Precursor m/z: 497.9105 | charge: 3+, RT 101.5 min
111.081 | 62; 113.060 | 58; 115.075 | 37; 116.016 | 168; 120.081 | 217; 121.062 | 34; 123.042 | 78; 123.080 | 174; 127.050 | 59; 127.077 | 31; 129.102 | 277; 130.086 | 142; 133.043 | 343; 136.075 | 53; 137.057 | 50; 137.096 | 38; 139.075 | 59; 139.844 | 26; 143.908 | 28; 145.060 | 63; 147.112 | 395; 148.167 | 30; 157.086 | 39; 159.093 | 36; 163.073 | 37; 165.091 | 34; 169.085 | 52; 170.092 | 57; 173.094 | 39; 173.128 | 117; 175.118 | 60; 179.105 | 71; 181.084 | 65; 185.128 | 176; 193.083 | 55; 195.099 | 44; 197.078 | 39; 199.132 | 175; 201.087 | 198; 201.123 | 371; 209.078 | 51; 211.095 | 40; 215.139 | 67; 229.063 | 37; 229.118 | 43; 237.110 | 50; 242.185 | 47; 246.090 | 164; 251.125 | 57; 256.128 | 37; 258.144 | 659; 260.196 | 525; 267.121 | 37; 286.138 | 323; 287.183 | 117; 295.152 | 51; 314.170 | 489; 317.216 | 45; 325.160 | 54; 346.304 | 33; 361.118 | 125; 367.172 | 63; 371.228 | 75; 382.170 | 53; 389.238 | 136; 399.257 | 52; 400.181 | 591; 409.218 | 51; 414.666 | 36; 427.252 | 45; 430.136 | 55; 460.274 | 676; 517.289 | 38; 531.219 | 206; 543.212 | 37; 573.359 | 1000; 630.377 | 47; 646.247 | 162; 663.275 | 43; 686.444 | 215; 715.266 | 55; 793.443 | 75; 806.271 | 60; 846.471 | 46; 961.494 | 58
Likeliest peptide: (+57.02)-DLNMDC(+57.02)IIAEIK - 65%; alternatively D(+57.02)LNMDC(+57.02)IIAEIK - 5%
These differ only in where the modification sits.
Fragment matches (first sequence): 129.102 -> y1-H2O | 130.086 -> y1-NH3 | 133.043 -> immonium C(cam) | 145.060 -> a1 | 147.112 -> y1 | 185.128 -> IA internal | 201.087 -> AE internal | 242.185 -> y2-H2O | 246.090 -> NM internal | 258.144 -> a2 | 260.196 -> y2 | 286.138 -> b2 | 287.183 -> y5²⁺ | 314.170 -> IAE internal | 361.118 -> NMD internal | 371.228 -> y3-H2O | 382.170 -> b3-H2O | 389.238 -> y3 | 400.181 -> b3 | 427.252 -> IIAE internal | 460.274 -> y4 | 531.219 -> b4 | 573.359 -> y5 | 646.247 -> b5 | 686.444 -> y6 | 806.271 -> b6 | 846.471 -> y7 | 961.494 -> y8

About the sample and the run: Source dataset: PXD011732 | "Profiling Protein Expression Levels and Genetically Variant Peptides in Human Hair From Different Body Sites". The sample originates from Homo sapiens. Hair shafts were rinsed and heated overnight in sodium dodecanoate buffer with dithioerythritol, alkylated with iodoacetamide, and detergent was removed by ethyl acetate extraction; trypsin digestion; nanoLC-MS/MS on a Q Exactive Orbitrap. Protease used: trypsin. The fragmentation method was HCD, and the measurements were made on Q Exactive.